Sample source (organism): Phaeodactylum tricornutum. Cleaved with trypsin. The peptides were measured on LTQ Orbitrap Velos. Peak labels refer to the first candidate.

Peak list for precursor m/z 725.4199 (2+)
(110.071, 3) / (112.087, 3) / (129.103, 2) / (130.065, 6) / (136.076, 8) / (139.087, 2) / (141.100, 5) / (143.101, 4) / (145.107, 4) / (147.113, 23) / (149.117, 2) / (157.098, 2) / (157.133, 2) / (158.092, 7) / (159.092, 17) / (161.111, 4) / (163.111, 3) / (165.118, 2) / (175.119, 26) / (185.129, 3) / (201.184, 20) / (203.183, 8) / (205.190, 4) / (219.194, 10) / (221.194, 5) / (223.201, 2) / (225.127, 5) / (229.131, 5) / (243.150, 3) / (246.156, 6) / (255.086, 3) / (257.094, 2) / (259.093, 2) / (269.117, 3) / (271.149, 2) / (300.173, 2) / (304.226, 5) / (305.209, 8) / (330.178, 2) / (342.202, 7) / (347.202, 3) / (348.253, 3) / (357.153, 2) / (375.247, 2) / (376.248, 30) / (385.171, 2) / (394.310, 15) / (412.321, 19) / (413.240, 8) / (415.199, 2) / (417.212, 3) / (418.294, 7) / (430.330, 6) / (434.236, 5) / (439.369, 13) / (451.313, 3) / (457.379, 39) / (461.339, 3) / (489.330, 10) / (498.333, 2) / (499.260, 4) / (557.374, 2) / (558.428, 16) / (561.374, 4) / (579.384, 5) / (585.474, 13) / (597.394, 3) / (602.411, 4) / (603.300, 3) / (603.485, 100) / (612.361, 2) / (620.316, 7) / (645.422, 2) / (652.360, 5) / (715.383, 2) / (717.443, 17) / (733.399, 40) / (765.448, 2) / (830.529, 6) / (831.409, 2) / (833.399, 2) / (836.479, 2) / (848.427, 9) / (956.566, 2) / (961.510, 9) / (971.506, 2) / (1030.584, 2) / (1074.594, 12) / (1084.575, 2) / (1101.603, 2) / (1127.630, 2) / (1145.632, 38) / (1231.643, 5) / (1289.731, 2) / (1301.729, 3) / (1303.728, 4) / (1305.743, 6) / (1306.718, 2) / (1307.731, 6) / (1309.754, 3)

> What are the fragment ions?
175.119 (y1 +R) | 246.156 (y2 +A) | 347.202 (y3 +T) | 434.236 (y4 +S) | 620.316 (y5 +W) | 733.399 (y6 +L) | 848.427 (y7 +D) | 961.510 (y8 +L) | 1074.594 (y9 +L) | 376.248 (b1 +[iTRAQ8plex]-A) | 489.330 (b2 +L) | 717.443 (b4 +LD) | 830.529 (b5 +L) | 158.092 (y1-NH3) | 229.131 (y2-NH3) | 330.178 (y3-NH3) | 417.212 (y4-NH3) | 715.383 (y6-H2O) | 348.253 (a1) | 461.339 (a2) | 342.202 (int(LLD)) | 415.199 (int(DLW)) | 112.087 (immonium R-NH3) | 159.092 (immonium W)

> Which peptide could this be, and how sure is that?
1. [iTRAQ8plex]-ALLDLWSTAR	0.99

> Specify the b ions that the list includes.
b1, b2, b4 and b5.